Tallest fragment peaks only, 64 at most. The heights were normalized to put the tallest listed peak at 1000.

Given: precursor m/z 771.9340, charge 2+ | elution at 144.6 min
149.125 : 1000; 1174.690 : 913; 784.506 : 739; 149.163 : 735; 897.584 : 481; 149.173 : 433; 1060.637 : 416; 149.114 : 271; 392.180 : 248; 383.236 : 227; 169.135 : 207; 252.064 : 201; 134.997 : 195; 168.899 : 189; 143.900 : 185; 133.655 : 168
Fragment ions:
784.506	y7
897.584	y8 +I
1060.637	y9 +Y
1174.690	y10 +N
Assignment: GDPVNYILQVLVGR 90%
Modifications: none; Molecular formula: C70H115N19O20; Precursor error: -2.0 ppm; Intensity explained: 39%; Bond coverage: 4 of 13; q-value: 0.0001; Protein match: Fibronectin type III domain-containing protein 3B (FNDC3B, Q53EP0); Location: 1082-1095; Species: Homo sapiens; Precursor neutral mass: 1541.853 Da; Residues the ladder does not order: G1-V4, L8-R14

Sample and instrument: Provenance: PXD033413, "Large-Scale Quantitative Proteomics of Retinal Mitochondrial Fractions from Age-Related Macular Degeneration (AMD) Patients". Sample from Homo sapiens. The sample: material: retinal pigment epithelium, organelle-enriched fraction; clinical group: no AMD (Minnesota Grading System stage 1). Protein digestion was performed with trypsin. Mass spectrometer used: Orbitrap Fusion Lumos.